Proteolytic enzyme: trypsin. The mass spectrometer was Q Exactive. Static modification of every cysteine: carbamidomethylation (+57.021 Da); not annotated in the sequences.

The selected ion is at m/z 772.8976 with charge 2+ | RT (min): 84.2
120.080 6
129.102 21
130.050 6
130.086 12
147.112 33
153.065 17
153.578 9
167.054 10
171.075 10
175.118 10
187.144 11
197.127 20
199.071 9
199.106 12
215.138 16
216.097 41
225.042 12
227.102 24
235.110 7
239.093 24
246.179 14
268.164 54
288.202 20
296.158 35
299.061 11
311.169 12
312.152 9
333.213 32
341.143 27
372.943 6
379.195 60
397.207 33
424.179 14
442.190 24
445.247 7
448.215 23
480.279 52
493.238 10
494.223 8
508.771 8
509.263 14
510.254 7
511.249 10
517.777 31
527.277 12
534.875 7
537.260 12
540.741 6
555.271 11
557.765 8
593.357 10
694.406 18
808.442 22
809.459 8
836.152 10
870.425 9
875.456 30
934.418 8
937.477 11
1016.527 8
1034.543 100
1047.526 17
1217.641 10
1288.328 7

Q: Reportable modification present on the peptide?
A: Yes. To report: cyclisation to pyroglutamate on the N-terminus.

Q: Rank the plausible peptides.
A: (-17.03)-QAITNPENTIFSVK
Estimated probability: 0.99

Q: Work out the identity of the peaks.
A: 147.112 y_1 | 246.179 y_2 | 333.213 y_3 | 480.279 y_4 | 593.357 y_5 | 694.406 y_6 | 808.442 y_7 | 1034.543 y_9 | 517.777 y_9^2 | 296.158 b_3 | 397.207 b_4 | 511.249 b_5 | 129.102 y_1-H2O | 130.086 y_1-NH3 | 1016.527 y_9-H2O | 508.771 y_9-H2O^2 | 509.263 y_9-NH3^2 | 379.195 b_4-H2O | 493.238 b_5-H2O | 494.223 b_5-NH3 | 934.418 b_9-H2O | 268.164 a_3 | 187.144 int. IT-CO | 197.127 int. IT-H2O | 199.106 int. PE-CO | 215.138 int. IT | 216.097 int. TN | 227.102 int. PE | 341.143 int. NPE | 442.190 int. TNPE | 555.271 int. PENTI | 120.080 imm. F

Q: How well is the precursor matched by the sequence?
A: The mass error is -4.9 ppm, as the calculated m/z is 772.9014.

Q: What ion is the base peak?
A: The peak at m/z 1034.543 is y_9: the last 9 residues (PENTIFSVK), charge 1+.

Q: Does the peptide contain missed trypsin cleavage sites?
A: There are none.

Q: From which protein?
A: Chaperone protein DnaK (dnaK, A0A0K2GDF1), residues 57 to 70.